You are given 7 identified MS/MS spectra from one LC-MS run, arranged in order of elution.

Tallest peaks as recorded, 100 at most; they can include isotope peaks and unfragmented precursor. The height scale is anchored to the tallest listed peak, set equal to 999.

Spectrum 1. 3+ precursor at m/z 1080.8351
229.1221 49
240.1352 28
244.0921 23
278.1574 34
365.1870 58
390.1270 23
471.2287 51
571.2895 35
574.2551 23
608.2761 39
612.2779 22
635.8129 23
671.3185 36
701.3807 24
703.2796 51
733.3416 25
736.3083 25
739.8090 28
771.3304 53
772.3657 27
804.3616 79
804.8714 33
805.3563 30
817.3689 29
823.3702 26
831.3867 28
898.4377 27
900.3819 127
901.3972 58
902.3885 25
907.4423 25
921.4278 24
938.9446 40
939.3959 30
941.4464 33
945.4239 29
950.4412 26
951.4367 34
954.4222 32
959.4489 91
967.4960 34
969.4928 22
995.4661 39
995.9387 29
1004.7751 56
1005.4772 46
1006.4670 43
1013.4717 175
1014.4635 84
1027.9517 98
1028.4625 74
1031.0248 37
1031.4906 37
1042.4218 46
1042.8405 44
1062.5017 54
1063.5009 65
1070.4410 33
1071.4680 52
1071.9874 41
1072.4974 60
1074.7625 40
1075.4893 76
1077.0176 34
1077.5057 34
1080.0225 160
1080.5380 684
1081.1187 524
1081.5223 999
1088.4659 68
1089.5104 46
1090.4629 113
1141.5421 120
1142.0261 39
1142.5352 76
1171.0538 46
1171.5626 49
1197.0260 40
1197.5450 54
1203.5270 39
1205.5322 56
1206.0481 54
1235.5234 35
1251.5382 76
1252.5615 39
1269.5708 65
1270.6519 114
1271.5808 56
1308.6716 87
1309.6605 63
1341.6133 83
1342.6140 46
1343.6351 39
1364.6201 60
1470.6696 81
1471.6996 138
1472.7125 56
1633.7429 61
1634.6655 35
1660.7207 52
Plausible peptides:
1. DLTDEEKQEYLNEYEAEKIEYNESMK (confidence 99%)
Mods: none | Taxon: Homo sapiens
Fragment annotation: y2 = 278.1574; y3 = 365.1870; y5 = 608.2761; y6 = 771.3304; y7 = 900.3819; y8 = 1013.4717; y9 = 1141.5421; y9(2+) = 571.2895; y10(2+) = 635.8129; y11 = 1341.6133; y11(2+) = 671.3185; y12 = 1470.6696; y13 = 1633.7429; y13(2+) = 817.3689; y16(2+) = 995.4661; y19(2+) = 1205.5322; y20(2+) = 1269.5708; b2 = 229.1221; b6 = 703.2796; b7 = 831.3867; b8 = 959.4489; b9 = 1088.4659; b10 = 1251.5382; b11 = 1364.6201; b13(2+) = 804.3616; b19(2+) = 1171.0538; y19-NH3(2+) = 1197.0260; b9-NH3 = 1071.4680; internal-NE = 244.0921; b19(2+)+i = 1171.5626; y11+i = 1342.6140

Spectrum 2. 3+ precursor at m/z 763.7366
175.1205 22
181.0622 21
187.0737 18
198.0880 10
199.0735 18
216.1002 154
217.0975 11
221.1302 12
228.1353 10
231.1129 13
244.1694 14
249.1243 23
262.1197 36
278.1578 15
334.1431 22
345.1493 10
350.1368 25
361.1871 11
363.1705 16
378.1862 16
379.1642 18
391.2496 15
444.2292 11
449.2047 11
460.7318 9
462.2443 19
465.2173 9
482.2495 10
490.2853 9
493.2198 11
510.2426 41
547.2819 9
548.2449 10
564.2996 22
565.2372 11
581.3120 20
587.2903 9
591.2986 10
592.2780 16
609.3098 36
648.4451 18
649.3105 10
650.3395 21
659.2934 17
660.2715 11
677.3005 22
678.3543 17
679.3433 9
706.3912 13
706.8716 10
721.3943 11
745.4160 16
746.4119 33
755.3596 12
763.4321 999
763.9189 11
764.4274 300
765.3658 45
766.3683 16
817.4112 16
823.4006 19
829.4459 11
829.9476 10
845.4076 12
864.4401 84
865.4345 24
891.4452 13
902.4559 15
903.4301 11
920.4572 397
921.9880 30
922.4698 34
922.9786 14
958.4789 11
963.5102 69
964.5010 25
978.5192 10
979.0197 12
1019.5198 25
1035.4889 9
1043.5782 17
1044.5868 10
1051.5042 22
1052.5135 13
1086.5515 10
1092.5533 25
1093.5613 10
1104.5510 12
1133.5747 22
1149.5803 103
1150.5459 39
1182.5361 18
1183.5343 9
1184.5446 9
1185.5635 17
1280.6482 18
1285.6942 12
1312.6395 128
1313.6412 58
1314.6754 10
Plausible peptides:
1. GEFLGQSEGVIEPNKELSEVK (confidence 90%)
Mods: none | Taxon: Homo sapiens
Fragment annotation: y9 = 1043.5782; y11 = 1285.6942; y13(2+) = 721.3943; y15(2+) = 829.4459; y17(2+) = 921.9880; y18(2+) = 978.5192; b2 = 187.0737; b3 = 334.1431; y15(2+)+i = 829.9476; y18(2+)+i = 979.0197; y9+i = 1044.5868

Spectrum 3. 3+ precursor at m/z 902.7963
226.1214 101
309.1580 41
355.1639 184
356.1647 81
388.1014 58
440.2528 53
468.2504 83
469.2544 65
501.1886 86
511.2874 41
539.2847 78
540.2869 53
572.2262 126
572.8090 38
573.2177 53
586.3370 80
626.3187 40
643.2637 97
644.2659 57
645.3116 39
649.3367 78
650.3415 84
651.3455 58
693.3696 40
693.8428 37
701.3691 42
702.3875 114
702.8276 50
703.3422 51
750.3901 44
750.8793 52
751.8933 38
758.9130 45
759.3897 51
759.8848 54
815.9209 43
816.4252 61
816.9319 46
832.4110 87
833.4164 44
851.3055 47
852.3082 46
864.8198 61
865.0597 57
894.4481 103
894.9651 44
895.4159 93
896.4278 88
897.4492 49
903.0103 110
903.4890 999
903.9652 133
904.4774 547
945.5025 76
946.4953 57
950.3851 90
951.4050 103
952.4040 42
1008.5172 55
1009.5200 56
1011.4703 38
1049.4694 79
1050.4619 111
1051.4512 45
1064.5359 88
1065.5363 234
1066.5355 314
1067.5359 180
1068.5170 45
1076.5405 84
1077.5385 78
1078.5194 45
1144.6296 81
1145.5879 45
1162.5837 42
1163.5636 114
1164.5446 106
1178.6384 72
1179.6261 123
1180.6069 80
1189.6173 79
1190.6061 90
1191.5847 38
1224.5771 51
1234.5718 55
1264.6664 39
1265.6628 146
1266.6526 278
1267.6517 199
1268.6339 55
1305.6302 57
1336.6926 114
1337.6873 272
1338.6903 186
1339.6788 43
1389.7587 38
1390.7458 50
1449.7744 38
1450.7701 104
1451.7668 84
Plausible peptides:
1. DPGEARPDITHQSLLMLMDSPLNR (confidence 90%)
Mods: none | Taxon: Homo sapiens
Fragment annotation: y5 = 586.3370; y6 = 701.3691; y7 = 832.4110; y8 = 945.5025; y9 = 1076.5405; y10 = 1189.6173; y12 = 1389.7587; y13(2+) = 759.3897; b13(2+) = 702.8276; b15(2+) = 815.9209; b23(2+) = 1266.6526; y13-H2O(2+) = 750.3901; y13-NH3(2+) = 750.8793; y20-H2O(2+) = 1145.5879; b13-H2O(2+) = 693.8428; y13(2+)+i = 759.8848; b15(2+)+i = 816.4252; b15(2+)+2i = 816.9319; y7+i = 833.4164; y9+i = 1077.5385

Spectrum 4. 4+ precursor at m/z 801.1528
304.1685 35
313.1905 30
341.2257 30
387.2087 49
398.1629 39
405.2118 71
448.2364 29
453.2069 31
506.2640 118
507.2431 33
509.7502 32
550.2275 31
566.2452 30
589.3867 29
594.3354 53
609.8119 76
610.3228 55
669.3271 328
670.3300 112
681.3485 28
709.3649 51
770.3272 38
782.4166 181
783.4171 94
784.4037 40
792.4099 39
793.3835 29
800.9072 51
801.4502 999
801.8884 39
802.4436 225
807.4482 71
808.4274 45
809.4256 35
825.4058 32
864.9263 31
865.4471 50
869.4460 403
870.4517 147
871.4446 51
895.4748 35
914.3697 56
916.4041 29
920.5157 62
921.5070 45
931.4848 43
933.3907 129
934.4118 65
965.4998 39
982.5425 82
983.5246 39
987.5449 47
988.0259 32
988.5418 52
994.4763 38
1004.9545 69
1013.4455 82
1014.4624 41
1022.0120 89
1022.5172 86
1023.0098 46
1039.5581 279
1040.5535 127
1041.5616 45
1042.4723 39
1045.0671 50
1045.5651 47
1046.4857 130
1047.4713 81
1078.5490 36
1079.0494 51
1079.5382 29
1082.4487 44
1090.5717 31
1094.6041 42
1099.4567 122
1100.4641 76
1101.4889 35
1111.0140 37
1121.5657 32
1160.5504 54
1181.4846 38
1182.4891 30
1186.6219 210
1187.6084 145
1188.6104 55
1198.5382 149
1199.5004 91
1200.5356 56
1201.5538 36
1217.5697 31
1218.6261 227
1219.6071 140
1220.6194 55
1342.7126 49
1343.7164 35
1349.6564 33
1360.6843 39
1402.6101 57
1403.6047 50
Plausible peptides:
1. ANDHQGFYLLNSIIEHMPPESVDQYRK (confidence 99%)
Mods: none | Taxon: Homo sapiens
Fragment annotation: y4 = 594.3354; y5 = 709.3649; y6 = 808.4274; y7 = 895.4748; y7(2+) = 448.2364; y9 = 1121.5657; y10 = 1218.6261; y10(2+) = 609.8119; y11 = 1349.6564; y14(2+) = 864.9263; y17(2+) = 1022.0120; y18(2+) = 1078.5490; b5 = 566.2452; b7 = 770.3272; b8 = 933.3907; b9 = 1046.4857; y6+i = 809.4256; y17(2+)+i = 1022.5172; y17(2+)+2i = 1023.0098; y18(2+)+i = 1079.0494

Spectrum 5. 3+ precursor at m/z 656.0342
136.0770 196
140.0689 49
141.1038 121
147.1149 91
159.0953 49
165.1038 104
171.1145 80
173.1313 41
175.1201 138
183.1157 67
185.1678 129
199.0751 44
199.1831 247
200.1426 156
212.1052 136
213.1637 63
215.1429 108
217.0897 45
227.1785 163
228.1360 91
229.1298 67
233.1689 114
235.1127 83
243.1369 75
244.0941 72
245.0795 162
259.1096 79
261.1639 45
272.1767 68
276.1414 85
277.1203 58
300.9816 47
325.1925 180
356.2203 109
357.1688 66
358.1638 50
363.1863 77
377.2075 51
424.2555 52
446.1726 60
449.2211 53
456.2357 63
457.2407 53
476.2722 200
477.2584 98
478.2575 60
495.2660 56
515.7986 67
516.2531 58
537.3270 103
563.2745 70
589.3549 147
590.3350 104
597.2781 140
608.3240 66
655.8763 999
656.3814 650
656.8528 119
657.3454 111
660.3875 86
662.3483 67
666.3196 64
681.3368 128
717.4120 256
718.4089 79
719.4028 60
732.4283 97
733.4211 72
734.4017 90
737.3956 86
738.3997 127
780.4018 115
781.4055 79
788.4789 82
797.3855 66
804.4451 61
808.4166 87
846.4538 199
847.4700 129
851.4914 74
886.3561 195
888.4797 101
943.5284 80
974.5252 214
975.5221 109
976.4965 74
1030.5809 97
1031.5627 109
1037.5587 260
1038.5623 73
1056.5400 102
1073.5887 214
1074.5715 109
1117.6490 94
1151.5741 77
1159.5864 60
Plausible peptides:
1. VLPNLPC[+57.0215]VVQEGAIVMAR (confidence 99%)
Mods: carbamidomethylation on C7 | Taxon: Homo sapiens
Fragment annotation: y1 = 175.1201; y4 = 476.2722; y5 = 589.3549; y6 = 660.3875; y7 = 717.4120; y8 = 846.4538; y9 = 974.5252; y10 = 1073.5887; b2 = 213.1637; b4 = 424.2555; y2-NH3 = 229.1298; y10-NH3 = 1056.5400; a2 = 185.1678; internal-LPN = 325.1925; y7+i = 718.4089; y9+i = 975.5221

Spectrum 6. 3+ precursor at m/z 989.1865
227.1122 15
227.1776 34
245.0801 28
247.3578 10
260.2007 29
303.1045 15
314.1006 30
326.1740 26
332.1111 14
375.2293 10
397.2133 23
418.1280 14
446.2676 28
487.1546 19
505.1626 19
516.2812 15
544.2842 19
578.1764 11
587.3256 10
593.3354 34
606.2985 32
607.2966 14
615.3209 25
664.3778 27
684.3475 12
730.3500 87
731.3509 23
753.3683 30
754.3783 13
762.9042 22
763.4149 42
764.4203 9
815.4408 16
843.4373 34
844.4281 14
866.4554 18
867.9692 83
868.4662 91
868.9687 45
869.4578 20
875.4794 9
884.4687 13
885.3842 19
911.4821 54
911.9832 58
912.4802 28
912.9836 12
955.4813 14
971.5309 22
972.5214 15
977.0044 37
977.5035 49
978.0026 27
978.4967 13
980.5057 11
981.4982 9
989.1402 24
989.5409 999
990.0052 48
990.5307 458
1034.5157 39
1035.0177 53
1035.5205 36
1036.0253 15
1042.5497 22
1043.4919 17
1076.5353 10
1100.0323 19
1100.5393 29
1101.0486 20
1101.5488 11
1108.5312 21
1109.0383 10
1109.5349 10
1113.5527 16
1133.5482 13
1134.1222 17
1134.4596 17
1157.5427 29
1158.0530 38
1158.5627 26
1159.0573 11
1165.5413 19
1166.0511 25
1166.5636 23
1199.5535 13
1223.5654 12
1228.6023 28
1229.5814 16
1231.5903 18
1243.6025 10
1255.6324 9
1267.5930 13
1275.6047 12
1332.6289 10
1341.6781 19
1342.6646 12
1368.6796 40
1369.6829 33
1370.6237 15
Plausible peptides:
1. LLVPVNDADSADISTLLDASATLEEGHAK (confidence 90%)
Mods: none | Taxon: Homo sapiens
Fragment annotation: y8 = 884.4687; y9 = 955.4813; y11 = 1113.5527; y12 = 1228.6023; y13 = 1341.6781; y23(2+) = 1165.5413; b2 = 227.1776; y8-H2O = 866.4554; y12-NH3(2+) = 606.2985; y17-H2O(2+) = 869.4578; y23(2+)+i = 1166.0511

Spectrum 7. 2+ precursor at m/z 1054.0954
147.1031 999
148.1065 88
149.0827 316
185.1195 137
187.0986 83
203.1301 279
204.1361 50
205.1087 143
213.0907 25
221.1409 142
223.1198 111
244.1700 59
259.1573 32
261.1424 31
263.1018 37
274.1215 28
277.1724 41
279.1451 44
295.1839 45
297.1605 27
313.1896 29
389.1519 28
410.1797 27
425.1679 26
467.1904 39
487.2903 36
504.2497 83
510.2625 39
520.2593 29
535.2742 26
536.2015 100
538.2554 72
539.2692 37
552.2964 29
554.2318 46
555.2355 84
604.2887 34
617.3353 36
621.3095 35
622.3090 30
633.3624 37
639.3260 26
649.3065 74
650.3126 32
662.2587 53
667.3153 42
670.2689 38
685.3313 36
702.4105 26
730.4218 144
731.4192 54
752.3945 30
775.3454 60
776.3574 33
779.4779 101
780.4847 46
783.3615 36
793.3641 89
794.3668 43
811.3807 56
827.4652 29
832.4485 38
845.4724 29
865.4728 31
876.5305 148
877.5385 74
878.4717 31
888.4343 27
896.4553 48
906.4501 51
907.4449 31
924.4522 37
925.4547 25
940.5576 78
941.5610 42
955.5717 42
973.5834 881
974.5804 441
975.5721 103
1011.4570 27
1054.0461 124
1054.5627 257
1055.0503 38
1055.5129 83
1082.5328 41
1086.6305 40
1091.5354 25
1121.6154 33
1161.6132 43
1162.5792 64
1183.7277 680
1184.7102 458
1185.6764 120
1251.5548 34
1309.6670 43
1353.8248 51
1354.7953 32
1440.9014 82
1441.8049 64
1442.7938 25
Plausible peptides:
1. DFFGSISGIPLPPPPDLLPK (confidence 99%)
Mods: none | Taxon: Homo sapiens
Fragment annotation: y2 = 244.1700; y7 = 779.4779; y8 = 876.5305; y9 = 973.5834; y11 = 1183.7277; y13 = 1353.8248; b2 = 263.1018; b3 = 410.1797; b4 = 467.1904; b5 = 554.2318; b6 = 667.3153; b8 = 811.3807; b9 = 924.4522; y9-H2O = 955.5717; b6-H2O = 649.3065; b8-H2O = 793.3641; b9-H2O = 906.4501; a6 = 639.3260; internal-PPPPD = 504.2497; internal-PPPPDL = 617.3353; b6-H2O+i = 650.3126; y7+i = 780.4847; b8-H2O+i = 794.3668; y8+i = 877.5385; b9+i = 925.4547; y9+i = 974.5804

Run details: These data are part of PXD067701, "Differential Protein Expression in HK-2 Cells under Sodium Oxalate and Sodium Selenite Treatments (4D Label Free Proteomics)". The sample comes from Homo sapiens. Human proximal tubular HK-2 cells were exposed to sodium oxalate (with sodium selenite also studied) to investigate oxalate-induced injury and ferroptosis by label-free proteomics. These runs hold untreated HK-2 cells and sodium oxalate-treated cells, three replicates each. Conditions of this sample: strain: HK-2; material: cells. Proteolysis was carried out with trypsin. Instrument = Q Exactive; fragmentation = HCD.